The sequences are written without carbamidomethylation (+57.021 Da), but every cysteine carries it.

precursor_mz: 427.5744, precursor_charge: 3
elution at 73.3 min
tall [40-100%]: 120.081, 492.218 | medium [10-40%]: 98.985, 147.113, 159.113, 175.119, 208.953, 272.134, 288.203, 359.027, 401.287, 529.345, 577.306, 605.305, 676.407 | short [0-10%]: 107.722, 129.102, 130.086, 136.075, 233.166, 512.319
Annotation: y(1)+ +R at 175.119, y(2)+ +L at 288.203, y(3)+ +L at 401.287, y(4)+ +Q at 529.345, y(5)+ +F at 676.407, b(2)+ +RD at 272.134, b(4)+ +GY at 492.218, b(5)+ +L at 605.305, y(4)-NH3+ at 512.319, a(5)+ at 577.306, immonium F at 120.081, immonium Y at 136.075
Best candidate: RDGYLFQLLR (prob. 0.99)
Molecular formula: C59H93N17O15
Organism: Homo sapiens
Measured neutral mass: 1279.701 Da
Order taken from the database: R1-D2, G3-Y4

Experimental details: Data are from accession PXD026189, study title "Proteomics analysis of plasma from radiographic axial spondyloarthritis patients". The sample derives from Homo sapiens. Sample conditions: material: depleted plasma; time: baseline; treatment: none (pre-treatment); clinical group: axial spondyloarthritis, responder. Protease for the digest: trypsin. Measurements were performed with Q Exactive HF as the instrument.